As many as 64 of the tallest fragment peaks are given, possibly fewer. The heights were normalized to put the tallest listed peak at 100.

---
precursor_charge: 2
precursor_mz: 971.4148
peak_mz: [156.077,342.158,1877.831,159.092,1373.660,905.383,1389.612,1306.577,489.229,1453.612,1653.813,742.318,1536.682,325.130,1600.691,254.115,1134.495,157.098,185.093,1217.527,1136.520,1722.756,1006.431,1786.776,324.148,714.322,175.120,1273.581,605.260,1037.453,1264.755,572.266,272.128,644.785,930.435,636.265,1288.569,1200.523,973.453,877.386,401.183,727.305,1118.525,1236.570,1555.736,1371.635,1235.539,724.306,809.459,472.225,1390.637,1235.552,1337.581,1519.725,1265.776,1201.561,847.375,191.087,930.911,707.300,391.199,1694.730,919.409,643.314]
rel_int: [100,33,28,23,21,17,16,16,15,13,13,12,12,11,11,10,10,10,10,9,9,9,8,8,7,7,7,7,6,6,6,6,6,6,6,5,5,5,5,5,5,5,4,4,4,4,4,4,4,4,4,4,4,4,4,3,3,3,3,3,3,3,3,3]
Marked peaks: 156.077 y1 | 342.158 y2 | 489.229 y3 | 636.265 y4 | 707.300 y5 | 1037.453 y8 | 1200.523 y9 | 1337.581 y10 | 185.093 b2 | 272.128 b3 | 605.260 b6 | 742.318 b7 | 905.383 b8 | 1006.431 b9 | 1134.495 b10 | 1235.539 b11 | 1306.577 b12 | 1453.612 b13 | 727.305 b13²⁺ | 1600.691 b14 | 1786.776 b15 | 324.148 y2-H2O | 572.266 y4-CH4SO | 973.453 y8-CH4SO | 1136.520 y9-CH4SO | 1273.581 y10-CH4SO | 254.115 b3-H2O | 401.183 b4-H2O | 472.225 b5-H2O | 724.306 b7-H2O | 1217.527 b11-H2O | 1288.569 b12-H2O | 644.785 b12-H2O²⁺ | 1389.612 b13-CH4SO | 1536.682 b14-CH4SO | 1722.756 b15-CH4SO | 157.098 a2 | 714.322 a7 | 877.386 a8 | 159.092 immonium W
Ranking:
1. SPSFADHYTQTAM[Oxidation]FWH - very high, 99%
PTMs: oxidation on M13; Matched intensity: 75%; Backbone bonds with an ion: 12 of 15; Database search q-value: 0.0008; Source protein: Catalase (katE, A0ABY3ZCM1); Taxon: Streptomyces rimosus; Stretches of unproven order: S1-P2, F4-D6

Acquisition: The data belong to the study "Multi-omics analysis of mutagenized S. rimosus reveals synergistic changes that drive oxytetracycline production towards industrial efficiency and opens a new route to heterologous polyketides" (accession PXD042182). The sample was taken from Streptomyces rimosus subsp. rimosus. Recorded for this sample: material: cells. Proteins were proteolysed with trypsin. Spectra were acquired on Q Exactive HF. Multiply charged fragments may be listed at their singly charged m/z, since the data were charge-deconvoluted.